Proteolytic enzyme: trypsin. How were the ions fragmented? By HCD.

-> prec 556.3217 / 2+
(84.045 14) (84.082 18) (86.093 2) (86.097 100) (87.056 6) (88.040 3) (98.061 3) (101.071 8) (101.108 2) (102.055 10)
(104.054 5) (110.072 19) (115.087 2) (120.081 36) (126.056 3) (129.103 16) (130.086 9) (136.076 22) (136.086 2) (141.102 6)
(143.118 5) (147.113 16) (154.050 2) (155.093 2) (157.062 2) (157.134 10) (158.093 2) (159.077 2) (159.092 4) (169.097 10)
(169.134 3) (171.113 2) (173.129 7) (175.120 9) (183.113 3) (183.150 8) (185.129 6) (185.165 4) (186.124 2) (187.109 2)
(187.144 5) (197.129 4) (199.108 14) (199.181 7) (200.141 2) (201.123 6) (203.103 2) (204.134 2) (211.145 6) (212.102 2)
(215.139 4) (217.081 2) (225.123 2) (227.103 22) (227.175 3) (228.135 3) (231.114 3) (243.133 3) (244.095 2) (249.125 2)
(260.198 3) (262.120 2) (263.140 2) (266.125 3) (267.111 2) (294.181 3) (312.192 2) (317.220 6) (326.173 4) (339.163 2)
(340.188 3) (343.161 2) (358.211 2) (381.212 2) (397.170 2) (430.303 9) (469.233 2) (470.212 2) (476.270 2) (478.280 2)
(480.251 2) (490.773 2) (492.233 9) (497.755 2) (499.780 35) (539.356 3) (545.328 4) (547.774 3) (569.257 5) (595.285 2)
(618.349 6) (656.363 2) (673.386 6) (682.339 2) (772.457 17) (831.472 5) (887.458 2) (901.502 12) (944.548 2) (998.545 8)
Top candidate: IPEVQDLGLK (99%)
Calculated monoisotopic mass: 1110.6285 Da; Matched intensity: 50%; Bond coverage: 9 of 9; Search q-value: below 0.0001
Peak labels:
y1+ 147.113
y2+ 260.198
y3+ 317.220
y4+ 430.303
y5+ 545.328
y6+ 673.386
y7+ 772.457
y8+ 901.502
y9+ 998.545
y9++ 499.780
b2+ 211.145
b3+ 340.188
b6+ 682.339
y1-H2O+ 129.103
y1-NH3+ 130.086
y6-NH3+ 656.363
y9-H2O++ 490.773
a2+ 183.150
a3+ 312.192
PEV internal 326.173
VQD internal 343.161
PEVQD internal 569.257
immonium E-H2O 84.045
immonium K-NH3 84.082
immonium L/I 86.097
immonium D 88.040
immonium Q 101.071
immonium K 101.108
immonium E 102.055